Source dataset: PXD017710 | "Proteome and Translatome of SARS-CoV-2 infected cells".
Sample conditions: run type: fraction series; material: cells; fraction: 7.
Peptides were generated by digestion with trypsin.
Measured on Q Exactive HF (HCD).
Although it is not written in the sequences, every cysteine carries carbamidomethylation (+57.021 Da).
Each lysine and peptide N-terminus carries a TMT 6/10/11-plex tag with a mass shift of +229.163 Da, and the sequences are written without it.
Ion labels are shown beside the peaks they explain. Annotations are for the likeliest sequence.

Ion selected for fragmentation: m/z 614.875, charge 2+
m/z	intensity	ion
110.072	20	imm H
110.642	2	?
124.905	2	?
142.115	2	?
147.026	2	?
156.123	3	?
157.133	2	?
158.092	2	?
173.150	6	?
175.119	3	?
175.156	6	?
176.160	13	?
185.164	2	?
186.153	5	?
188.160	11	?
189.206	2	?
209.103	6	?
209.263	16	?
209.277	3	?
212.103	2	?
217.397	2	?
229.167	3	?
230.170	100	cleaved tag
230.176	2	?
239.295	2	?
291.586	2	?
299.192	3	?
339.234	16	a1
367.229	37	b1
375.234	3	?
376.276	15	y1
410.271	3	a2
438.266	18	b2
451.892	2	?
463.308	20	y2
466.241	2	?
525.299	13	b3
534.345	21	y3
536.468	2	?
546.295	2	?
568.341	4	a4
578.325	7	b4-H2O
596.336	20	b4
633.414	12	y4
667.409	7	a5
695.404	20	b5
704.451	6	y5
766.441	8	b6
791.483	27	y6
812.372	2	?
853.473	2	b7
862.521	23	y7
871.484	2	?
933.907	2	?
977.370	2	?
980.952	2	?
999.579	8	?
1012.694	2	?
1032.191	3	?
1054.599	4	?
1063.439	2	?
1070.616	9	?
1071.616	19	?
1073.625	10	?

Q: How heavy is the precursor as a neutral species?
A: 1227.735 Da, obtained as 2 × (m/z − 1.00728).

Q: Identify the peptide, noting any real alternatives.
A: HASAVASK 0.99